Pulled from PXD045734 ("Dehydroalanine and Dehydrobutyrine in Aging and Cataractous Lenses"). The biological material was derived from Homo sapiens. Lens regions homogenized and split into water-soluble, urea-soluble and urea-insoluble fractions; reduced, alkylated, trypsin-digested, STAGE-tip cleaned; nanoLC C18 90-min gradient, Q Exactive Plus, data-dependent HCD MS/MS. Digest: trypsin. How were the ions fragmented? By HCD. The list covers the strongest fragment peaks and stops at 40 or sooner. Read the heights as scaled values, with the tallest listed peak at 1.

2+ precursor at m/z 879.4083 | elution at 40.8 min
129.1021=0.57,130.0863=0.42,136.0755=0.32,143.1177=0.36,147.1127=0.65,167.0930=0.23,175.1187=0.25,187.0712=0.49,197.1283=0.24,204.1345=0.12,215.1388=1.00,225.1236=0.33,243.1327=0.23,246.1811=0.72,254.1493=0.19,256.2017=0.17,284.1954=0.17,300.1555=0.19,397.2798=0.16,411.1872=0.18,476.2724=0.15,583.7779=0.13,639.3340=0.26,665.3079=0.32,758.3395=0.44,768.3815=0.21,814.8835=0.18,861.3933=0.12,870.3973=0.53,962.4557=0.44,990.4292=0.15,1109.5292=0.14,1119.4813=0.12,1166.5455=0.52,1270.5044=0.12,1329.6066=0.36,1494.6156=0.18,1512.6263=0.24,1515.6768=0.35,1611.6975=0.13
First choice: ELGEYGFH[Carbamidomethyl]EYTEVK - high
Mods: carbamidomethylation on H8
Formula: C80H112N18O27
Share of listed intensity explained: 83%
Bonds covered: 12 of 13
From protein: Aldehyde dehydrogenase 1A1 (ALDH1A1, P00352)
Protein's organism: Homo sapiens
Annotated peaks:
129.1021=0.57 <y1-H2O+>,130.0863=0.42 <y1-NH3+>,136.0755=0.32 <imm(Y)>,143.1177=0.36 <?>,147.1127=0.65 <y1+>,167.0930=0.23 <?>,175.1187=0.25 <?>,187.0712=0.49 <int GE>,197.1283=0.24 <?>,204.1345=0.12 <?>,215.1388=1.00 <a2+>,225.1236=0.33 <b2-H2O+>,243.1327=0.23 <b2+>,246.1811=0.72 <y2+>,254.1493=0.19 <?>,256.2017=0.17 <?>,284.1954=0.17 <?>,300.1555=0.19 <b3+>,397.2798=0.16 <?>,411.1872=0.18 <b4-H2O+>,476.2724=0.15 <y4+>,583.7779=0.13 <y9++>,639.3340=0.26 <y5+>,665.3079=0.32 <y10++>,758.3395=0.44 <y12++>,768.3815=0.21 <y6+>,814.8835=0.18 <y13++>,861.3933=0.12 <?>,870.3973=0.53 <prec-H2O++>,962.4557=0.44 <y7+>,990.4292=0.15 <b8+>,1109.5292=0.14 <y8+>,1119.4813=0.12 <b9+>,1166.5455=0.52 <y9+>,1270.5044=0.12 <?>,1329.6066=0.36 <y10+>,1494.6156=0.18 <b12-H2O+>,1512.6263=0.24 <b12+>,1515.6768=0.35 <y12+>,1611.6975=0.13 <b13+>